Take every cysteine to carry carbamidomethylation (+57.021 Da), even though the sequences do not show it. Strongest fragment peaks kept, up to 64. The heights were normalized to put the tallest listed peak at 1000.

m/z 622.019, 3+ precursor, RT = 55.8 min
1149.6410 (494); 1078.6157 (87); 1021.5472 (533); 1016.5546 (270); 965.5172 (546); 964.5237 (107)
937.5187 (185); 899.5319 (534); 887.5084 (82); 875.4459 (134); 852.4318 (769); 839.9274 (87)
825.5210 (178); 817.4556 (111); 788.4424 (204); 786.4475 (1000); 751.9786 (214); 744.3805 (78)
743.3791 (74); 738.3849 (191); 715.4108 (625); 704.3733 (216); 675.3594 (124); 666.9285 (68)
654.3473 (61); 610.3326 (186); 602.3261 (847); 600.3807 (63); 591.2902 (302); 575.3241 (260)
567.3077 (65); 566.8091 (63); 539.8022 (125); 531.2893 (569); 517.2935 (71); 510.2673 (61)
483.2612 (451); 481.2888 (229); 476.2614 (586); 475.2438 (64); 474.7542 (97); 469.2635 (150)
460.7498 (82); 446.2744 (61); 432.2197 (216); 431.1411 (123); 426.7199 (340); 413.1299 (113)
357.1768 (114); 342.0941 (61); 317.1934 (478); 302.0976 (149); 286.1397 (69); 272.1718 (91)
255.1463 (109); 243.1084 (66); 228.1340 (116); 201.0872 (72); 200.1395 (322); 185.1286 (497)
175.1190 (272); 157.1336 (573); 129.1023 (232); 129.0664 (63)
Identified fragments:
175.1190,y1
200.1395,NL-CO internal
228.1340,NL internal
243.1084,QN internal
286.1397,AVD internal
317.1934,y3
357.1768,AVDA internal
426.7199,b8 2+
432.2197,y4
474.7542,b9-NH3 2+
481.2888,b5
483.2612,b9 2+
531.2893,y5
539.8022,b10 2+
566.8091,b11-NH3 2+
567.3077,b11-NH3 2+ iso1
575.3241,b11 2+
602.3261,y6
610.3326,b6
715.4108,y7
738.3849,b7
786.4475,y8
817.4556,y16-NH3 2+
852.4318,b8
899.5319,y9
937.5187,a9
965.5172,b9
1149.6410,b11
Match: RGPGLEQNLLALAVDAAR (99%)
Molecular formula: C80H138N26O25
Theoretical neutral mass: 1863.0326 Da
Explained intensity: 61%
Cleavages seen: 12 of 17
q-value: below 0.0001
Precursor neutral mass: 1863.035 Da
Looks chimeric with: LAEDDAVKGFLLDGFPR/3 at m/z 621.66, with b2 185.1286, y2 272.1718, y4 476.2614, y5 591.2902, y6 704.3733, y8 964.5237, y9 1021.5472

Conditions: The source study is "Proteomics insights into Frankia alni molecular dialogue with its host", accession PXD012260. The sample was sourced from Frankia alni ACN14a. Experimental condition: strain: ACN14a. Digestion protease: trypsin. Tandem mass spectra were obtained on Q Exactive.